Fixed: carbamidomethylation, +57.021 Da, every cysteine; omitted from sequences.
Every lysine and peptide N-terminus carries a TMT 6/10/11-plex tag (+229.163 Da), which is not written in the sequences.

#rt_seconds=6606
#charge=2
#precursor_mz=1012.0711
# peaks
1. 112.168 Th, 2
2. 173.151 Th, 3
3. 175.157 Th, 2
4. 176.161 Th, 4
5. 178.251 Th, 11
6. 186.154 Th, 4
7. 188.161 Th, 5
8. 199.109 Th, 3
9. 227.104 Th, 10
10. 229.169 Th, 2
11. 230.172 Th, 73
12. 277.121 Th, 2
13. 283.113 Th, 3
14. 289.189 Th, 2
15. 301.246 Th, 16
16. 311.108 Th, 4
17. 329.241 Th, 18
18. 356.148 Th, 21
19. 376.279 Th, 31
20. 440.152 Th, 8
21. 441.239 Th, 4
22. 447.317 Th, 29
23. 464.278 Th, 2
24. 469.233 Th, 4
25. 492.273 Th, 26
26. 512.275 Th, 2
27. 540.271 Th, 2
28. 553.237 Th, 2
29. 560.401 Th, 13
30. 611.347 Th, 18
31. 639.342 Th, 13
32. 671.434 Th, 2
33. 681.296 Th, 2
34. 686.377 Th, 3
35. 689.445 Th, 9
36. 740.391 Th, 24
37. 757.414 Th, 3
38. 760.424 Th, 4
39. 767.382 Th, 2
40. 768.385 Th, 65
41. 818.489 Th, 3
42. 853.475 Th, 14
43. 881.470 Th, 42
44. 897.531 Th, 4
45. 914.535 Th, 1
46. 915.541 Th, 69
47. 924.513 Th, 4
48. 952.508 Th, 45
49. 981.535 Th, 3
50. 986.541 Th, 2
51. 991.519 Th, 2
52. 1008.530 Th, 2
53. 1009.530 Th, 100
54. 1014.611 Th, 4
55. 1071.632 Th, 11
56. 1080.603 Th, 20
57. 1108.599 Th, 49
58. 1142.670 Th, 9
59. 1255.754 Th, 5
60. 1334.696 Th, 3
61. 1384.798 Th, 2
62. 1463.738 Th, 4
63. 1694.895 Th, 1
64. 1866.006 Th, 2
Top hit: VM(+31.99)FELAGVPEEIAK
Match confidence: probable, 90%
PTMs: dioxidation on M2
Protein: Large ribosomal subunit protein uL16 (rplP, B8G1X3)
Taxon: Desulfitobacterium hafniense
Order not fixed by the main ion series: none
Fragment matches: int. PE-CO (199.109); int. PE (227.104); tag ion (230.172); int. FE (277.121); int. M(+31.99)F-CO (283.113); a1 (301.246); int. M(+31.99)F (311.108); b1 (329.241); int. PEE (356.148); y1 (376.279); int. M(+31.99)FE (440.152); y2 (447.317); a2 (464.278); int. PEEI (469.233); b2 (492.273); int. PEEIA (540.271); int. M(+31.99)FEL (553.237); y3 (560.401); a3 (611.347); b3 (639.342); y4-H2O (671.434); y4 (689.445); a4 (740.391); b4 (768.385); y5 (818.489); a5 (853.475); b5 (881.470); y6-H2O (897.531); y6 (915.541); a6 (924.513); b6 (952.508); a7 (981.535); b7-H2O (991.519); b7 (1009.530); y7 (1014.611); y8 (1071.632); a8 (1080.603); b8 (1108.599); y9 (1142.670); y10 (1255.754); b10 (1334.696); y11 (1384.798); b11 (1463.738); y13 (1694.895)

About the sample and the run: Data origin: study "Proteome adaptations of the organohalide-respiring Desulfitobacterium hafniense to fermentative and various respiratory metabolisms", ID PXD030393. Species: Desulfitobacterium hafniense DCB-2. Experimental condition: strain: DCB-2; material: cells; extract: OFF-Gel peptide fraction; fraction: 01. The digesting enzyme was trypsin. The measurements used Orbitrap Fusion Lumos as the mass spectrometer and HCD for fragmentation.